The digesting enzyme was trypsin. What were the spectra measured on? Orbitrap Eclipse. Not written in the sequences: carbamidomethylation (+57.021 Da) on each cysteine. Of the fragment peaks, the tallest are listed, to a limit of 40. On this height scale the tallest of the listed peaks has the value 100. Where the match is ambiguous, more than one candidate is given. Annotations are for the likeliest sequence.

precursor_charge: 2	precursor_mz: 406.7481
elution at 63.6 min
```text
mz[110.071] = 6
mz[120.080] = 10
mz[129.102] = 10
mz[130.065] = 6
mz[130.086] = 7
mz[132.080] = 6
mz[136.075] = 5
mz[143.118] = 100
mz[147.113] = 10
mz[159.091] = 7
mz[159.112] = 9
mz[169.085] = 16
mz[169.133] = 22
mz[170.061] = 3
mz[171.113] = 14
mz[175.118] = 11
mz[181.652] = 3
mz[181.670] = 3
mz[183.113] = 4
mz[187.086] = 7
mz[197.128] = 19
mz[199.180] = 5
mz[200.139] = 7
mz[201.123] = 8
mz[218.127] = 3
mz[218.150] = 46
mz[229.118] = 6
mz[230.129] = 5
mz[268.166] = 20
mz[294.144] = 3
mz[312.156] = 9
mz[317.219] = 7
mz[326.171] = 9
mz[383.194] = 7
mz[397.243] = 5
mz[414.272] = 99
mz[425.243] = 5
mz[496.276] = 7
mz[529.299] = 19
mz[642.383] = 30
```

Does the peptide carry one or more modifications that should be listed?
No, none to report.

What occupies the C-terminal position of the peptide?
Lysine (K)

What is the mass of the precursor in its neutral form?
The value is 811.482 Da, the product of (m/z − 1.00728) and 2.

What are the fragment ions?
* 147.113 = y1
* 218.150 = y2
* 317.219 = y3
* 414.272 = y4
* 529.299 = y5
* 642.383 = y6
* 171.113 = b2
* 496.276 = b5
* 129.102 = y1-H2O
* 130.086 = y1-NH3
* 200.139 = y2-H2O
* 201.123 = y2-NH3
* 397.243 = y4-NH3
* 143.118 = a2
* 169.133 = internal PV-CO
* 197.128 = internal PV
* 229.118 = internal LD
* 268.166 = internal PVA
* 312.156 = internal DPV
* 326.171 = internal LDP
* 383.194 = internal DPVA

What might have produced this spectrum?
GLLDPVAK
ID confidence: secure